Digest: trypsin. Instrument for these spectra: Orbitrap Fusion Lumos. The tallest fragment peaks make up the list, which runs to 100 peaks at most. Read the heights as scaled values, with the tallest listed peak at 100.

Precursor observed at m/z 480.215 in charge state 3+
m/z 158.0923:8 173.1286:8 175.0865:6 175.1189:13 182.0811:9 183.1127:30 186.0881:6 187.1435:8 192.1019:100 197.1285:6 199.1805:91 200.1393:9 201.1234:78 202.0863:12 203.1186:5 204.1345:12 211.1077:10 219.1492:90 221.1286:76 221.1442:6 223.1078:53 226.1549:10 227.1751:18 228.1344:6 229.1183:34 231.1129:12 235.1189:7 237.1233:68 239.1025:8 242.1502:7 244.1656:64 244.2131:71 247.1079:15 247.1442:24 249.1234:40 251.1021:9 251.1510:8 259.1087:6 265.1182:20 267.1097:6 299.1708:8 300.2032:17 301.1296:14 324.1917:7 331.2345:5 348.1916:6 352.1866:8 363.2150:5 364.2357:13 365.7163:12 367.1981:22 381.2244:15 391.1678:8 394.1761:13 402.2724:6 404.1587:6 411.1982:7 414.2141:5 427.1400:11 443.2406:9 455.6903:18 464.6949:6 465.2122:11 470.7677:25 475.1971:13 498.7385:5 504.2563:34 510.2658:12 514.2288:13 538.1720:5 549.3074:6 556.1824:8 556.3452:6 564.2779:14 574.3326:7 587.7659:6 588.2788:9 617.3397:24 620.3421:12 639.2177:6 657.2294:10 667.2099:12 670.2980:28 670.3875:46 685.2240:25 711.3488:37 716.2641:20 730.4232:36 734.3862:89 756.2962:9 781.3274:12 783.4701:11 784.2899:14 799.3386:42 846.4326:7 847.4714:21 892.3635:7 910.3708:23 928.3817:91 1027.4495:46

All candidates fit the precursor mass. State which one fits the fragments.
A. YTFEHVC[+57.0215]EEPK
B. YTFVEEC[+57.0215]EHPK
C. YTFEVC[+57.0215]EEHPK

Best fit: B

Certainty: 99%
Marked peaks:
mz,ion
226.1549,y2-H2O
237.1233,a2
244.1656,y2
247.1079,b2-H2O
265.1182,b2
348.1916,TFV internal
363.2150,y3-H2O
381.2244,y3
391.1678,y6-H2O²⁺
394.1761,b3-H2O
427.1400,C[+57.0215]EH internal
455.6903,y7-H2O²⁺
464.6949,y7²⁺
510.2658,y4
514.2288,y8²⁺
556.1824,EC[+57.0215]EH internal
587.7659,y9²⁺
670.2980,y5
781.3274,y6-H2O
799.3386,y6
910.3708,y7-H2O
928.3817,y7
1027.4495,y8
Likely also present: EVLLHYGK (2+), giving y2 204.1345, b2 229.1183, y3 367.1981, y4 504.2563, y5 617.3397, y6 730.4232